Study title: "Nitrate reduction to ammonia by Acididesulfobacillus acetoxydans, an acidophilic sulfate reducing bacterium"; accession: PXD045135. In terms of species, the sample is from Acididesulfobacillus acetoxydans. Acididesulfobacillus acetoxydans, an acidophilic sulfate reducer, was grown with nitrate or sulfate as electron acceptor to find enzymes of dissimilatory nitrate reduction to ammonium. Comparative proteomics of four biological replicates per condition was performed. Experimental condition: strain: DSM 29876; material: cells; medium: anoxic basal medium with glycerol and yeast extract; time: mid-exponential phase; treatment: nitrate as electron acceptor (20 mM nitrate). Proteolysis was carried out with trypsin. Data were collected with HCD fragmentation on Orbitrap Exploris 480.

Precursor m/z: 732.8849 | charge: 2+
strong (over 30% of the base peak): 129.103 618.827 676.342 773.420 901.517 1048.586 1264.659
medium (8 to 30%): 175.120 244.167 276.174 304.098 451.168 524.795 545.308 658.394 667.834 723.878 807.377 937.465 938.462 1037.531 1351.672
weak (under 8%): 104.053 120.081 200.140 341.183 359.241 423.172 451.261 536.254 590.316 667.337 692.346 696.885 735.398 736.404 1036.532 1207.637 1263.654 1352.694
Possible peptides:
- IN(deam)GMFKDIGEALR: confident
Mass error: +7.5 ppm
Matched intensity: 69%
Protein match: Dihydropteroate synthase, DHPS (DEACI_1300, A0A8S0XC08)
Organism: Acididesulfobacillus acetoxydans
Observed mass: 1463.755 Da
Stretches of unproven order: G9-E10, A11-L12
Assignments: y1 +R (175.120), y3 +AL (359.241), y5 +GE (545.308), y6 +I (658.394), y7 +D (773.420), y8 +K (901.517), y8++ (451.261), y9 +F (1048.586), y9++ (524.795), y10++ +M (590.316), y11++ +G (618.827), y12 +N(deam) (1351.672), y12++ (676.342), b6 (692.346), b7 +D (807.377), y12-H2O++ (667.337), y12-NH3++ (667.834), prec-H2O++ (723.878), internal FK (276.174), internal N(deam)GM (304.098), internal N(deam)GMF (451.168), imm. M (104.053), imm. F (120.081)